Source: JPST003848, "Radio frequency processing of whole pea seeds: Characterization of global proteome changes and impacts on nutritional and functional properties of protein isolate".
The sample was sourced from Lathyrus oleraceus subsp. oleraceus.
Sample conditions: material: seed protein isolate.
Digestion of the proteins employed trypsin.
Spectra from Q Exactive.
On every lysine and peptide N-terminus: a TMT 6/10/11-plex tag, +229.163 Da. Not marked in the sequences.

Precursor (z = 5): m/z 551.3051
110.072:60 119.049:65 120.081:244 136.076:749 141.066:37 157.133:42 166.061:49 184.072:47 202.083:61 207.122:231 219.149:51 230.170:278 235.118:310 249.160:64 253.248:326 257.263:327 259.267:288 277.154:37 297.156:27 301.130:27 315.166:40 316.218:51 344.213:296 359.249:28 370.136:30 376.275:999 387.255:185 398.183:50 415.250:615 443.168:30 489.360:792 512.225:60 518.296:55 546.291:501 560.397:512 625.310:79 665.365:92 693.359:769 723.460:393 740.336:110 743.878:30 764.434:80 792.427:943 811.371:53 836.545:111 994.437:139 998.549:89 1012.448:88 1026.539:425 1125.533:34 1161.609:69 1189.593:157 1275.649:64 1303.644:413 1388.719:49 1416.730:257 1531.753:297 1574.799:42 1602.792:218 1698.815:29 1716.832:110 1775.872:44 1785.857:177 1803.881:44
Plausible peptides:
1. NAMFVPHYNLN(deam)ANSIIYALK	fairly confident, 95%
Modifications: deamidation on N11
Calculated mass: 2751.4824 Da
Intensity explained: 87%
Order not fixed by the main ion series: P6-H7
Peak annotations: imm H = 110.072; imm F = 120.081; imm Y = 136.076; internal-NS-H2O = 184.072; internal-NS = 202.083; internal-PH-CO = 207.122; whole tag = 230.170; internal-PH = 235.118; internal-IY-CO = 249.160; internal-IY = 277.154; internal-NSI-H2O = 297.156; internal-HY = 301.130; internal-NSI = 315.166; a1 = 316.218; b1 = 344.213; y1-NH3 = 359.249; y1 = 376.275; a2 = 387.255; internal-PHY = 398.183; b2 = 415.250; y2 = 489.360; internal-PHYN = 512.225; a3 = 518.296; b3 = 546.291; y3 = 560.397; internal-PHYNL = 625.310; a4 = 665.365; b4 = 693.359; y4 = 723.460; internal-PHYNLN(deam) = 740.336; a5 = 764.434; b5 = 792.427; y5 = 836.545; a7 = 998.549; b7 = 1026.539; a8 = 1161.609; b8 = 1189.593; a9 = 1275.649; b9 = 1303.644; b10 = 1416.730; b11 = 1531.753; a12 = 1574.799; b12 = 1602.792; b13-H2O = 1698.815; b13 = 1716.832; a14 = 1775.872; b14-H2O = 1785.857; b14 = 1803.881